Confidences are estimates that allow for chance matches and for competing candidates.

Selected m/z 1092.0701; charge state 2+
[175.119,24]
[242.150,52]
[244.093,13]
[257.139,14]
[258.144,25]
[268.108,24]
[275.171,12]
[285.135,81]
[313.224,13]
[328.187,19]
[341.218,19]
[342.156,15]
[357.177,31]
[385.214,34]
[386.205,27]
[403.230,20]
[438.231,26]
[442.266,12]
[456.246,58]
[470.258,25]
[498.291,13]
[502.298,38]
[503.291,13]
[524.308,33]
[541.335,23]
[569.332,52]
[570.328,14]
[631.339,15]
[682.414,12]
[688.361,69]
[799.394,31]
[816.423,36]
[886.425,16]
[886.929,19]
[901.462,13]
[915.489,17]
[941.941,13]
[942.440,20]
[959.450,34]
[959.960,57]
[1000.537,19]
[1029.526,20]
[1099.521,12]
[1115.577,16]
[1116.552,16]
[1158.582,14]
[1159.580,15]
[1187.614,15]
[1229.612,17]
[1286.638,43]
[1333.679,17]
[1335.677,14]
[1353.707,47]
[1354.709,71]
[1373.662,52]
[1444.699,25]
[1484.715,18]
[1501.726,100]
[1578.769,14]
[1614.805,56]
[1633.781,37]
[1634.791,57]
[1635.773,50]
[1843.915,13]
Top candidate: AGLVDILGASGAENVQGEVQQK (confidence 99%)
Mods: none | Chemical formula: C92H155N27O34 | Calculated monoisotopic mass: 2182.1230 Da | Intensity explained: 52% | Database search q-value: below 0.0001 | Neutral mass: 2182.126 Da
Peak labels:
[175.119,24] "?"
[242.150,52] "b(3)+"
[244.093,13] "internal EN"
[257.139,14] "?"
[258.144,25] "y(2)-NH3+"
[268.108,24] "?"
[275.171,12] "y(2)+"
[285.135,81] "?"
[313.224,13] "a(4)+"
[328.187,19] "internal LVD"
[341.218,19] "b(4)+"
[342.156,15] "?"
[357.177,31] "internal EVQ"
[385.214,34] "?"
[386.205,27] "y(3)-NH3+"
[403.230,20] "y(3)+"
[438.231,26] "b(5)-H2O+"
[442.266,12] "?"
[456.246,58] "b(5)+"
[470.258,25] "?"
[498.291,13] "?"
[502.298,38] "y(4)+"
[503.291,13] "?"
[524.308,33] "?"
[541.335,23] "a(6)+"
[569.332,52] "b(6)+"
[570.328,14] "?"
[631.339,15] "y(5)+"
[682.414,12] "b(7)+"
[688.361,69] "y(6)+"
[799.394,31] "y(7)-NH3+"
[816.423,36] "y(7)+"
[886.425,16] "?"
[886.929,19] "?"
[901.462,13] "?"
[915.489,17] "y(8)+"
[941.941,13] "?"
[942.440,20] "?"
[959.450,34] "?"
[959.960,57] "?"
[1000.537,19] "?"
[1029.526,20] "y(9)+"
[1099.521,12] "?"
[1115.577,16] "?"
[1116.552,16] "?"
[1158.582,14] "y(10)+"
[1159.580,15] "y(10)+ M+1"
[1187.614,15] "?"
[1229.612,17] "y(11)+"
[1286.638,43] "y(12)+"
[1333.679,17] "?"
[1335.677,14] "?"
[1353.707,47] "?"
[1354.709,71] "?"
[1373.662,52] "y(13)+"
[1444.699,25] "y(14)+"
[1484.715,18] "?"
[1501.726,100] "y(15)+"
[1578.769,14] "?"
[1614.805,56] "y(16)+"
[1633.781,37] "?"
[1634.791,57] "?"
[1635.773,50] "?"
[1843.915,13] "?"

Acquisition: organism=Salmonella enterica subsp. enterica serovar Cerro. Digest: trypsin. Instrument used: Q Exactive.